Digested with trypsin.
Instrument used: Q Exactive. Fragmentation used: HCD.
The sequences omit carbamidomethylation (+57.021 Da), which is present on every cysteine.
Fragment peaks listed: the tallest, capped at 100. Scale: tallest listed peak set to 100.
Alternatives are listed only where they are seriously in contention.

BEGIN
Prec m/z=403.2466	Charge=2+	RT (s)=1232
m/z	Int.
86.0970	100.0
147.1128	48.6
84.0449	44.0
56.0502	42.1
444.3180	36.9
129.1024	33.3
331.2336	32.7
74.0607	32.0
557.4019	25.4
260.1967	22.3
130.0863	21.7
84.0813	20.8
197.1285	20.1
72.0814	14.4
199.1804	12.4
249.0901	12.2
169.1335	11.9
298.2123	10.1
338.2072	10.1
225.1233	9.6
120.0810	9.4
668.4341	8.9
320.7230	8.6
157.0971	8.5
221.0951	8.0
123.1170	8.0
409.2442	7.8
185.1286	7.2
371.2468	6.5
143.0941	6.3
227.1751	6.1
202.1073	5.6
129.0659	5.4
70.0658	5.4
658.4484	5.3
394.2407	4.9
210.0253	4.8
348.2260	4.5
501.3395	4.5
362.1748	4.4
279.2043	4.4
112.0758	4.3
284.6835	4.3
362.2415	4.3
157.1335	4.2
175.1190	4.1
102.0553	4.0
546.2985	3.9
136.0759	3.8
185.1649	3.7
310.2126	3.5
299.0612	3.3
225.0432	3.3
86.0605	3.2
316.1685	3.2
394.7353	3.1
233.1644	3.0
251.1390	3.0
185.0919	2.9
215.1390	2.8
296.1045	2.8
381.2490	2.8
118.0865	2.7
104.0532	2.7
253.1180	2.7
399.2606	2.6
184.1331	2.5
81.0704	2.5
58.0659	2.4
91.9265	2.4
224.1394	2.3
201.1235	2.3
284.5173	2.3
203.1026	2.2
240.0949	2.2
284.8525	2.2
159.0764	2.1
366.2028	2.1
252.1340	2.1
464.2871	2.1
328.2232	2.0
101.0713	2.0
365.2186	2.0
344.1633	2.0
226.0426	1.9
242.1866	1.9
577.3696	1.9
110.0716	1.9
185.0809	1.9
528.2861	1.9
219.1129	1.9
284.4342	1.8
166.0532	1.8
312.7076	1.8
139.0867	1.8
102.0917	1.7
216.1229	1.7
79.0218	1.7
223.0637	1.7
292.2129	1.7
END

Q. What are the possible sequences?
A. M[+15.9949]TLLALK
Confidence: 0.95

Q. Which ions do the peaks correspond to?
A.
74.0607 → immonium T
84.0813 → immonium K-17
86.0970 → immonium L/I
104.0532 → immonium M
129.1024 → y1-18
130.0863 → y1-17
147.1128 → y1
157.1335 → internal-LA-28
185.0919 → b2-64
185.1286 → internal-LA
197.1285 → internal-TL-18
199.1804 → internal-LL-28
215.1390 → internal-TL
221.0951 → a2
227.1751 → internal-LL
242.1866 → y2-18
249.0901 → b2
260.1967 → y2
279.2043 → y5^2
298.2123 → internal-LLA
310.2126 → internal-TLL-18
320.7230 → y6-18^2
328.2232 → internal-TLL
331.2336 → y3
344.1633 → b3-18
362.1748 → b3
371.2468 → prec-64^2
394.2407 → prec-18^2
394.7353 → prec-17^2
399.2606 → internal-TLLA
444.3180 → y4
528.2861 → b5-18
546.2985 → b5
557.4019 → y5
658.4484 → y6

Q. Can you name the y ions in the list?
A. y1, y2, y3, y4, y5 and y6.